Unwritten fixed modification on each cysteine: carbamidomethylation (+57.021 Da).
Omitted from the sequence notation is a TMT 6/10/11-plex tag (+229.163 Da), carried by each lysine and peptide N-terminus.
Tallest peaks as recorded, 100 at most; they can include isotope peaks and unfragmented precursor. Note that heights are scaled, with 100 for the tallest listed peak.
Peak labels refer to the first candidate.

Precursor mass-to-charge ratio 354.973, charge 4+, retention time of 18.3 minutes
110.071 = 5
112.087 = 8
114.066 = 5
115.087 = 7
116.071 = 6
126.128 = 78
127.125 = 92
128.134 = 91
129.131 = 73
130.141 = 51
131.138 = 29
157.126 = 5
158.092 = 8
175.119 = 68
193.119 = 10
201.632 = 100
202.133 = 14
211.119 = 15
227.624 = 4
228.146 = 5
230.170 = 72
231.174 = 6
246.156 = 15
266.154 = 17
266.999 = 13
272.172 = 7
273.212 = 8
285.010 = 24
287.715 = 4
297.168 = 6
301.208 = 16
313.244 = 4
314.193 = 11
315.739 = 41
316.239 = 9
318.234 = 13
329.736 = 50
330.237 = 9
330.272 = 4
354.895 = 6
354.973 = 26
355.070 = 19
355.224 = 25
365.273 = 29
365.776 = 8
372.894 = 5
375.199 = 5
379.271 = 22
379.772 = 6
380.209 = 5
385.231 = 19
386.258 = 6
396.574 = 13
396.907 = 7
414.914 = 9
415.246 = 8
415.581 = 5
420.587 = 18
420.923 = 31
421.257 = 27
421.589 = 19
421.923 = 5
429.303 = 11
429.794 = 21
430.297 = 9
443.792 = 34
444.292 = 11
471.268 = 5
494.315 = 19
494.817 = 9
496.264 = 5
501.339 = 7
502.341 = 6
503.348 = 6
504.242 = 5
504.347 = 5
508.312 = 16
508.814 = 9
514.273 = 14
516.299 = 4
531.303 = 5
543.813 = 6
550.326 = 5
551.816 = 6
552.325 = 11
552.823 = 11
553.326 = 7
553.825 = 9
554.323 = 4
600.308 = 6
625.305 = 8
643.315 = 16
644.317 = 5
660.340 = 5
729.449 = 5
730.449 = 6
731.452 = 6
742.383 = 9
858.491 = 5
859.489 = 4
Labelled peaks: imm. R-NH3 = 112.087, reporter ion = 126.128, reporter ion = 127.125, reporter ion = 128.134, reporter ion = 129.131, reporter ion = 130.141, reporter ion = 131.138, y1-NH3 = 158.092, y1 = 175.119, y3-NH3 2+ = 193.119, y3 2+ = 201.632, y3 2+ isotope = 202.133, AR internal = 228.146, cleaved tag = 230.170, cleaved tag isotope = 231.174, y4 2+ = 266.154, a1 = 273.212, b1 = 301.208, y2-NH3 = 314.193, b2 2+ = 329.736, b2 2+ isotope = 330.237, prec 4+ = 354.973, prec 4+ isotope = 355.224, y7 3+ = 372.894, b3 2+ = 379.271, b3 2+ isotope = 379.772, y6 2+ = 380.209, y3-NH3 = 385.231, b4 2+ = 443.792, b4 2+ isotope = 444.292, b5 2+ = 508.312, b5 2+ isotope = 508.814, y4-NH3 = 514.273, y4 = 531.303, y7-NH3 2+ = 550.326, y5-NH3 = 643.315, y5-NH3 isotope = 644.317, y5 = 660.340, y6-NH3 = 742.383
Best match: AKVEEARR (confidence 0.99)
Modified residues: only the fixed ones; Formula: C55[13C]8H111N17[15N]2O17; Intensity explained: 64%; Protein's organism: Homo sapiens; Neutral mass: 1415.863 Da

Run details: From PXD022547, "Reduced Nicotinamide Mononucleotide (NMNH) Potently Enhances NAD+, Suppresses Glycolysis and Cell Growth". The material is from Homo sapiens. Recorded for this sample: material: cultured cells. Proteins were digested with trypsin. MS/MS on Orbitrap Fusion Lumos, fragmentation by HCD.